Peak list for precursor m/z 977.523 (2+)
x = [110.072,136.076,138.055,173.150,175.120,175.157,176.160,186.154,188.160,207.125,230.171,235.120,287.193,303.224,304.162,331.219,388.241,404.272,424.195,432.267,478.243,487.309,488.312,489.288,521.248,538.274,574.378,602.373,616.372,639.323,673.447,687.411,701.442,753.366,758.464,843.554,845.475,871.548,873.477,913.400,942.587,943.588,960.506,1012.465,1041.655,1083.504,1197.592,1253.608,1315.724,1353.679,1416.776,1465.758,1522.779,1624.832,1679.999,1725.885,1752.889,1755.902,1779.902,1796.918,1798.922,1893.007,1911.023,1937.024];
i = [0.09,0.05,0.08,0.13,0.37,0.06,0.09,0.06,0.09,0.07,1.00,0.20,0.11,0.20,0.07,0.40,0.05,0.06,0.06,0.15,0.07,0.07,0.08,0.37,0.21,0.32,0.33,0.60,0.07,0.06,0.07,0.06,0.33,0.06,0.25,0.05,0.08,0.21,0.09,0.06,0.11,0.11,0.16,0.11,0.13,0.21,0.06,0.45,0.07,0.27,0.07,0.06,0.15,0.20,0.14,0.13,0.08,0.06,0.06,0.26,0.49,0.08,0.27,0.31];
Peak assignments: 175.120 y1; 304.162 y2; 538.274 y4; 639.323 y5; 753.366 y6; 913.400 y7; 1012.465 y8; 1083.504 y9; 1253.608 y11; 1465.758 y13; 1522.779 y14; 331.219 b1; 432.267 b2; 489.288 b3; 602.373 b4; 701.442 b5; 758.464 b6; 871.548 b7; 942.587 b8; 1041.655 b9; 1315.724 b11; 1416.776 b12; 424.195 y3-NH3; 521.248 y4-NH3; 303.224 a1; 404.272 a2; 574.378 a4; 673.447 a5; 843.554 a7; 207.125 PH-CO internal; 235.120 PH internal; 110.072 immonium H; 230.171 intact tag; 943.588 b8 iso1
Peptide candidates: {"(+229.16)-TTGLVGLAVC(+57.02)NTPHER": "confident"}
Modifications: a TMT 6/10/11-plex tag on the N-terminus and carbamidomethylation on C10 | Formula: C80[13C]4H141N24[15N]O26S | Calculated mass: 1953.0305 Da | Explained intensity: 65% | Backbone bonds with an ion: 14 of 15 | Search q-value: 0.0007 | Protein match: NADH dehydrogenase [ubiquinone] 1 alpha subcomplex subunit 5 (NDUFA5, Q16718) | Location: 8-23 | Observed mass: 1953.031 Da

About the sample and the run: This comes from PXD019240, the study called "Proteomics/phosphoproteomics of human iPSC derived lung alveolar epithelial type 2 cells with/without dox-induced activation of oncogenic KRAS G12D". The material is from Homo sapiens. Sample details: strain: iPSC line with NKX2-1 GFP and SFTPC tdTomato reporters; material: iPSC-derived alveolar epithelial type 2 cells; genotype: doxycycline-inducible KRAS G12D in AAVS1; extract: whole proteome; tmt mix: doxycycline vs vehicle. Enzymatic digestion was performed using trypsin. The data come from Q Exactive HF-X. Peaks come from MaxQuant's processed lists, in which most multiply charged fragments are given as 1+.